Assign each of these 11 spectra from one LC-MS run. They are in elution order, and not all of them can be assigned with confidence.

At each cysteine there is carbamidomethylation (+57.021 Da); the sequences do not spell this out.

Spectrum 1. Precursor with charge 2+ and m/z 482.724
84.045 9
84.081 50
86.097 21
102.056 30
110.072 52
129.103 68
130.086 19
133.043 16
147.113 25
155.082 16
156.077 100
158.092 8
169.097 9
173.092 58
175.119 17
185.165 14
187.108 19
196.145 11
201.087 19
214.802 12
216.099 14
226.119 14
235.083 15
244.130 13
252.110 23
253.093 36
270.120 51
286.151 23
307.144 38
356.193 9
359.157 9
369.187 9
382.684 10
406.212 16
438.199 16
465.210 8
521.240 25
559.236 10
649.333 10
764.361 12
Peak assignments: imm E-H2O (84.045); imm K-NH3 (84.081); imm E (102.056); y1-H2O (129.103); y1-NH3 (130.086); imm C(cam) (133.043); y1 (147.113); a2 (173.092); b2 (201.087); y2 (307.144); internal DKD (359.157); y6(2+) (382.684); y3 (406.212); y7-H2O(2+) (438.199); y4 (521.240); b5 (559.236); y5 (649.333); y6 (764.361)
Assignment: AEDKDVCK
Posterior probability: 99%
Protein's organism: Bos taurus
Order not shown by the fragments: A1-E2

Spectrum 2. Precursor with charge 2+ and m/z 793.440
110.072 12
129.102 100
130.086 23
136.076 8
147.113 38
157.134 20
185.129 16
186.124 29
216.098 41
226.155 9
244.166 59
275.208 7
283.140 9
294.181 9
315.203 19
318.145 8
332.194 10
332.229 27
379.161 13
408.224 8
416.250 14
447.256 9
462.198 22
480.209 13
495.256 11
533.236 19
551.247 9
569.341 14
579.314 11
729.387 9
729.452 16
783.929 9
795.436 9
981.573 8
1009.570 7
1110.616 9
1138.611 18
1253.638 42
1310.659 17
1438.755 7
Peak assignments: y1-H2O (129.102); y1-NH3 (130.086); y1 (147.113); a2 (157.134); b2 (185.129); y2 (275.208); y3-NH3 (315.203); y3 (332.229); y4 (447.256); b5 (569.341); precursor-H2O(2+) (783.929); b7 (795.436); a9 (981.573); b9 (1009.570); a10 (1110.616); b10 (1138.611); b11 (1253.638); b12 (1310.659); b13 (1438.755)
Assignment: ALVERPETLEDGKK isolated at M+1
Posterior probability: 90%
Order not shown by the fragments: A1-L2, V3-R5, P6-E7, T8-L9

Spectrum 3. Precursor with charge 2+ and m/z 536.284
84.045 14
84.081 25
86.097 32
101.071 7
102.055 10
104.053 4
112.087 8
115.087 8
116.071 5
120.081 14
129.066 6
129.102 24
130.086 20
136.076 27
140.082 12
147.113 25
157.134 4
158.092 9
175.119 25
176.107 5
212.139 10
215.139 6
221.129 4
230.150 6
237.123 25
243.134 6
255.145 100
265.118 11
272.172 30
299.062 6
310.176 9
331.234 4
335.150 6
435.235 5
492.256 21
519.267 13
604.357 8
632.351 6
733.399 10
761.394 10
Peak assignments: imm E-H2O (84.045); imm K-NH3 (84.081); imm L/I (86.097); imm E (102.055); imm R-NH3 (112.087); imm F (120.081); y1-H2O (129.102); y1-NH3 (130.086); imm Y (136.076); y1 (147.113); y2 (310.176); b4 (519.267); a5 (604.357); b5 (632.351); a6 (733.399); b6 (761.394)
Assignment: RFTNLEYK isolated at M+1
Posterior probability: 90%
Order not shown by the fragments: R1-N4

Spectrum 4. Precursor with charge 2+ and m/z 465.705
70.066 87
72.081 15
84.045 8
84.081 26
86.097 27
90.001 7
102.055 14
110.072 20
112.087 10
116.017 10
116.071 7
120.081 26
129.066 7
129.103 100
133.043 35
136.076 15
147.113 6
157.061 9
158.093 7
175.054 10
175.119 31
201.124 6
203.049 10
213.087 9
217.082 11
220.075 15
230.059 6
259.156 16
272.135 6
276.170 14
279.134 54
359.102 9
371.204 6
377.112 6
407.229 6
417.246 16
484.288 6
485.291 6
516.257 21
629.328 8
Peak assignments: none made
Assignment: no peptide assigned

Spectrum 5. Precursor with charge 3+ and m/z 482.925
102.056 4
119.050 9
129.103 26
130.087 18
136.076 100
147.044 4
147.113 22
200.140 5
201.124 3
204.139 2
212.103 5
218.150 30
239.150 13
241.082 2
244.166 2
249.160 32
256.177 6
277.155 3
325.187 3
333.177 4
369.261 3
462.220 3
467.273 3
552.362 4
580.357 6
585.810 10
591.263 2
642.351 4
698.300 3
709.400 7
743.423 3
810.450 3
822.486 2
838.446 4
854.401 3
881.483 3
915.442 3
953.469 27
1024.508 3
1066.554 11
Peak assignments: imm E (102.056); y1-H2O (129.103); y1-NH3 (130.087); imm Y (136.076); y1 (147.113); y2-H2O (200.140); y2-NH3 (201.124); internal PN (212.103); y2 (218.150); a2 (249.160); internal VR (256.177); b2 (277.155); internal PNI (325.187); y3 (333.177); internal IVR (369.261); y4 (462.220); internal VRPN (467.273); y10(2+) (585.810); y5 (591.263); y11(2+) (642.351); internal PNIEED (698.300); b6 (743.423); y8 (915.442)
Assignment: YIVRPNIEEDAK
Posterior probability: 99%
Protein's organism: Staphylococcus aureus
Order not shown by the fragments: V3-R4, P5-N6

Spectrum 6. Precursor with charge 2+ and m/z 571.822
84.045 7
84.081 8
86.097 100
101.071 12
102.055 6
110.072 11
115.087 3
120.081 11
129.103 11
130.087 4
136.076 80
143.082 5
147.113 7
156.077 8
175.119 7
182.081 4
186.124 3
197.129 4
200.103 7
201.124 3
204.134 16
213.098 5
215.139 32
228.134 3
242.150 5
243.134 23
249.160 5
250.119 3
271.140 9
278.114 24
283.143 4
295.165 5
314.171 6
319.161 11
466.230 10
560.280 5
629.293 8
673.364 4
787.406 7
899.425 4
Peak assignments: imm E-H2O (84.045); imm L/I (86.097); a2 (101.071); imm E (102.055); y1 (175.119); b3 (242.150); y4 (560.280); y5 (673.364); y6 (787.406)
Assignment: AGIINIEQQR isolated at M+1
Posterior probability: 85%
Protein's organism: Staphylococcus aureus
Order not shown by the fragments: A1-I3, E7-Q9

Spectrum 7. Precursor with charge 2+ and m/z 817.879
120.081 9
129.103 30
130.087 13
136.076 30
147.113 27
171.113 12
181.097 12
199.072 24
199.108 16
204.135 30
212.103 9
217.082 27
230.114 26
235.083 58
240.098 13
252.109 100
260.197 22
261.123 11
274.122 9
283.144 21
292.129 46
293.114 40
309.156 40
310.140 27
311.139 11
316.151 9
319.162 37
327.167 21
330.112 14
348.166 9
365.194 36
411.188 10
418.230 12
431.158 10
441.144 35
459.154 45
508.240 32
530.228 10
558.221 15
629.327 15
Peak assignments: y1-H2O (129.103); y1-NH3 (130.087); imm Y (136.076); y1 (147.113); y2 (204.135); b2-NH3 (235.083); b2 (252.109); y3 (319.162); b3-NH3 (348.166); b3 (365.194); y4 (418.230); internal WED (431.158)
Assignment: NHIWEDATSYVN[+0.9840]GK
Posterior probability: 85%
Order not shown by the fragments: N1-H2, W4-Y10

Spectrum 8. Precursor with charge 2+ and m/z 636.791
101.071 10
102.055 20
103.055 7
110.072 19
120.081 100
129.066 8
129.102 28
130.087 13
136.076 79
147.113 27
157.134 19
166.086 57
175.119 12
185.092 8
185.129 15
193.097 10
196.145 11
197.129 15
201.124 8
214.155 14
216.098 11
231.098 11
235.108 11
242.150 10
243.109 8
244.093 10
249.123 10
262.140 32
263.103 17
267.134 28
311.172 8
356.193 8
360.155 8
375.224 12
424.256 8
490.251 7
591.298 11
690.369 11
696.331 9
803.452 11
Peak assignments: a1 (101.071); imm E (102.055); imm F (120.081); imm Y (136.076); internal LA-CO (157.134); y1 (166.086); internal LA (185.129); a2 (214.155); internal TN (216.098); internal ET (231.098); b2 (242.150); internal NE (244.093); y2-H2O (249.123); y2 (267.134); b7-H2O (696.331)
Assignment: QLATNEGYETF
Posterior probability: 60%

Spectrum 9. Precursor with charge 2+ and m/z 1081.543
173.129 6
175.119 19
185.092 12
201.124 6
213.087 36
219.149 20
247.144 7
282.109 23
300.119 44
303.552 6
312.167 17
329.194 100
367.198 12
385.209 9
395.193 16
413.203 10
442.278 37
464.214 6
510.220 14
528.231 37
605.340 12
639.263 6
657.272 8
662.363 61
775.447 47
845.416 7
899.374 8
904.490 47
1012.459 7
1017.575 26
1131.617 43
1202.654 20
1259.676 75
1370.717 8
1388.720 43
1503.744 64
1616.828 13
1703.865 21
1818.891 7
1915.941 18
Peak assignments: internal SL-CO (173.129); y1 (175.119); internal PD-CO (185.092); internal SL (201.124); internal PD (213.087); a2 (219.149); b2 (247.144); internal PDS-H2O (282.109); internal PDS (300.119); y3-NH3 (312.167); y3 (329.194); internal PDSL (413.203); y4 (442.278); internal PDSLD (528.231); y5 (605.340); internal PDSLDE (657.272); y6 (662.363); y7 (775.447); y8 (904.490); y9 (1017.575); y10 (1131.617); y11 (1202.654); y12 (1259.676); y13-H2O (1370.717); y13 (1388.720); y14 (1503.744); y15 (1616.828); y16 (1703.865); y17 (1818.891); y18 (1915.941)
Assignment: VFPDSLDEGANIEIGYLPGR
Posterior probability: 99%
Protein's organism: Staphylococcus aureus
Order not shown by the fragments: V1-F2, P18-G19

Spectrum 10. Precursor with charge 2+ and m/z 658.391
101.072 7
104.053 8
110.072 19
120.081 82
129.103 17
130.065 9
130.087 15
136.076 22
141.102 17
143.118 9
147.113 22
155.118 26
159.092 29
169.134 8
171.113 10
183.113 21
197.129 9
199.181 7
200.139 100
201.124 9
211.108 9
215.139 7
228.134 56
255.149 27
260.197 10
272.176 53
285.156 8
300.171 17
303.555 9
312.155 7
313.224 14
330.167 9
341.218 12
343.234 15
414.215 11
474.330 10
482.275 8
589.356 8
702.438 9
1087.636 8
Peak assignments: imm Q (101.072); y1-H2O (129.103); y1-NH3 (130.087); y1 (147.113); a2 (200.139); b2-NH3 (211.108); b2 (228.134); y2 (260.197); b3 (285.156); internal IDT-H2O (312.155); internal IDT (330.167); y4 (474.330); y5 (589.356); y6 (702.438); y10 (1087.636)
Assignment: NIGQSIIDTLLK isolated at M+1
Posterior probability: 90%
Order not shown by the fragments: N1-I2, Q4-I6, T9-L10

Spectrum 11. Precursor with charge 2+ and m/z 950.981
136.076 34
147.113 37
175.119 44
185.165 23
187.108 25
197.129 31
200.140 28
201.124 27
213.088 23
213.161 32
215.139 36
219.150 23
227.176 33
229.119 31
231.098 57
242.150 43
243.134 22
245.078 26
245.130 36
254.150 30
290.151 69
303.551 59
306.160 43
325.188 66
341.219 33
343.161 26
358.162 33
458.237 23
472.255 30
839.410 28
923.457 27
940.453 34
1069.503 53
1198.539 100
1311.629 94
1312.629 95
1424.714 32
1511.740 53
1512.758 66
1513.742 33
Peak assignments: imm Y (136.076); y1 (175.119); b3 (290.151); y2 (306.160); b5-H2O (458.237); y6 (839.410); y7 (940.453); y8 (1069.503); y9 (1198.539); y10 (1311.629); y10 isotope (1312.629); y11 (1424.714); y12 (1511.740)
Assignment: AAFVSIIEETIQYEMR isolated at M+1
Posterior probability: 99%
Order not shown by the fragments: A1-F3, I11-E14

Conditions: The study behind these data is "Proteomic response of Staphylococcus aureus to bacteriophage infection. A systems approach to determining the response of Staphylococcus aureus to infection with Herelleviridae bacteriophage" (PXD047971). The material is from Staphylococcus aureus. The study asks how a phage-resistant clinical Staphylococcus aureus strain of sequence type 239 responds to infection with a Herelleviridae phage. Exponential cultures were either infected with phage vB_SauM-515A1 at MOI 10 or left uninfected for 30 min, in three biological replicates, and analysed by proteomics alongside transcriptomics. Sample details: strain: SA191REV (sequence type 239); material: cells; medium: LB. Cleaved with trypsin. Spectrometer: Q Exactive HF.